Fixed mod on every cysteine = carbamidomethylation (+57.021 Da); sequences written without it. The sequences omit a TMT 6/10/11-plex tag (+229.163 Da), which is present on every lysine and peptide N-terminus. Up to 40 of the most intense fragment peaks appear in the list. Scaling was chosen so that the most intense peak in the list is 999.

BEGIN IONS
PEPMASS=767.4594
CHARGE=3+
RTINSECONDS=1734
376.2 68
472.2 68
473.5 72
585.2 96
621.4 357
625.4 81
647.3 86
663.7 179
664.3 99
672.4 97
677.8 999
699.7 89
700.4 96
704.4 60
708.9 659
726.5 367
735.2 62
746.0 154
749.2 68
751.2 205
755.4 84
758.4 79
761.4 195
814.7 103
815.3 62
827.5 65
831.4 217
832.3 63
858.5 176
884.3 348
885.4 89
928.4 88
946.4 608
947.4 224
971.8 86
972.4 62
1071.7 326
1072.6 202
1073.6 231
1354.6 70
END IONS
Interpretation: QNISPDKIPW[Oxidation]SALK
Certainty: 0.85
Alternatives: something unlisted (0.15)
Modifications: oxidation on W10 | Mass error: +2.4 ppm | Share of listed intensity explained: 73% | Backbone bonds with an ion: 10 of 13 | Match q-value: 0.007 | From protein: Cytoplasmic dynein 1 heavy chain 1 (DYNC1H1, Q14204) | Order not shown by the fragments: P5-D6, S11-L13
Fragment annotation: 376.2: y1+ | 472.2: b2+ | 585.2: b3+ | 621.4: b7++ | 647.3: y4+ | 672.4: b4+ | 677.8: b8++ | 700.4: y8-NH3++ or y8-H2O++ | 708.9: y8++ | 726.5: b9++ | 751.2: b5-H2O+ | 761.4: parent-H2O+++ | 814.7: y10++ | 827.5: b10++ | 831.4: y5-H2O+ | 858.5: y11++ | 884.3: b6+ | 885.4: b6+ M+1 | 928.4: y6-H2O+ | 946.4: y6+ | 947.4: y6+ M+1 | 971.8: y13++ | 1354.6: b8+

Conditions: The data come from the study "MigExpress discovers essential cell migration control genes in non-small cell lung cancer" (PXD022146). The material is from Homo sapiens. Sample details: material: cultured cells (cell lysate); medium: RPMI with 10% FBS. Cleavage enzyme: trypsin. Data were collected with CID fragmentation on Orbitrap Fusion Lumos. MS2 resolution: low (0.5 m/z tolerance).